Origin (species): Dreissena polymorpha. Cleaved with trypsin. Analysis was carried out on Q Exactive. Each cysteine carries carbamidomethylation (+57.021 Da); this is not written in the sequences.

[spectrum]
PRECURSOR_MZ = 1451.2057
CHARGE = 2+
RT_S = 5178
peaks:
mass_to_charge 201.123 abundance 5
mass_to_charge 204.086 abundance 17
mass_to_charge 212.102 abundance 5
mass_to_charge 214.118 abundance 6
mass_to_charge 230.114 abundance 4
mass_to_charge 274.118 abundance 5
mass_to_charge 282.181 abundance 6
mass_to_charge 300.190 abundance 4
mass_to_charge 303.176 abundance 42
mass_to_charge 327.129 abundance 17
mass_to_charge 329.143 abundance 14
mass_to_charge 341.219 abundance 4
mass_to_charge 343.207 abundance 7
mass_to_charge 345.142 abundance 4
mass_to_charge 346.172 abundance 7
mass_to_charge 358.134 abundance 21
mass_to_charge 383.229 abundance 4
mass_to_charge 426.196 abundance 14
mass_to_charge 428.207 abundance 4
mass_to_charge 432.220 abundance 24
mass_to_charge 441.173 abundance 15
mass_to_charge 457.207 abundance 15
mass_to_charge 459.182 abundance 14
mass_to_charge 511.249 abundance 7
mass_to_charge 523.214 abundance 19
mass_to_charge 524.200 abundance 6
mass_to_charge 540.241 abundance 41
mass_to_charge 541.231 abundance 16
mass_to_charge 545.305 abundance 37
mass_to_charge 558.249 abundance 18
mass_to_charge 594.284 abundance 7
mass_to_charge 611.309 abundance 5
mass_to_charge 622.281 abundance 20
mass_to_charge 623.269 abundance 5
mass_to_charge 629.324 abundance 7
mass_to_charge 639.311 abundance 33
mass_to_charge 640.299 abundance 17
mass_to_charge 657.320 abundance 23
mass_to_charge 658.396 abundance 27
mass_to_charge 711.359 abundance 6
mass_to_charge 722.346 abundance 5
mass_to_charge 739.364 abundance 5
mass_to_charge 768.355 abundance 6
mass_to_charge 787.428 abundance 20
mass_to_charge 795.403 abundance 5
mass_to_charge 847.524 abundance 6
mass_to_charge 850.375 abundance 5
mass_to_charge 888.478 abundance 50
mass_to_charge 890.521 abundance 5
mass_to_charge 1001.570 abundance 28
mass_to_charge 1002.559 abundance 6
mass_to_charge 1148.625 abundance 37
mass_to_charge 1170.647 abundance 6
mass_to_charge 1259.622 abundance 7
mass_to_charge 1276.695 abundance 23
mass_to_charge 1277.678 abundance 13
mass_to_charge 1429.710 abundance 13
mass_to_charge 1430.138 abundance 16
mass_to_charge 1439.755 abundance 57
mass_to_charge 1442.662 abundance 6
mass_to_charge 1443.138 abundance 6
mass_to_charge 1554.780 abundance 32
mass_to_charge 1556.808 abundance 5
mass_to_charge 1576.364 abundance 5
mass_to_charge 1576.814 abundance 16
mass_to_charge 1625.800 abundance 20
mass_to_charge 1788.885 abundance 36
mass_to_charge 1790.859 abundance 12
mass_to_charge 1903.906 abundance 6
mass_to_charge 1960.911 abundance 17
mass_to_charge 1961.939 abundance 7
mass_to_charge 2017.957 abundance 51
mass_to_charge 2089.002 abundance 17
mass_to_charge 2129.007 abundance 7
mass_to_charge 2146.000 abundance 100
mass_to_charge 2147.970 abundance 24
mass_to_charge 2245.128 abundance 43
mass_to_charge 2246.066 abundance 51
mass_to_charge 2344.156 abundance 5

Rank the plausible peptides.
VNDQTVVGAGGDYADYQFLTEIIEQR (prob. 99%)

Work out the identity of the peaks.
y2 (303.176); y3 (432.220); y4 (545.305); y5 (658.396); y6 (787.428); y7 (888.478); y8 (1001.570); y9 (1148.625); y10 (1276.695); y11 (1439.755); y12 (1554.780); y13 (1625.800); y14 (1788.885); y15 (1903.906); y16 (1960.911); y17 (2017.957); y18 (2089.002); y19 (2146.000); y21 (2344.156); b2 (214.118); b3 (329.143); b4 (457.207); b5 (558.249); b6 (657.320); y19-NH3 (2129.007); b5-H2O (540.241); b5-NH3 (541.231); b6-H2O (639.311); b6-NH3 (640.299); b7-NH3 (739.364); b8-H2O (795.403); a6 (629.324); p-NH3++ (1442.662); TV internal (201.123); QT-H2O internal (212.102); QT internal (230.114); TVV-H2O internal (282.181); TVV internal (300.190); DQT-H2O internal (327.129); DQT internal (345.142); NDQ internal (358.134); NDQT internal (459.182)

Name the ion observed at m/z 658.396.
For m/z 658.396, the assignment is y5: the last 5 residues (IIEQR), charge 1+.

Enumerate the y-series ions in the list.
y2, y3, y4, y5, y6, y7, y8, y9, y10, y11, y12, y13, y14, y15, y16, y17, y18, y19 and y21.

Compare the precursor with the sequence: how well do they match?
We calculate m/z 1451.1987, so the error is +4.8 ppm.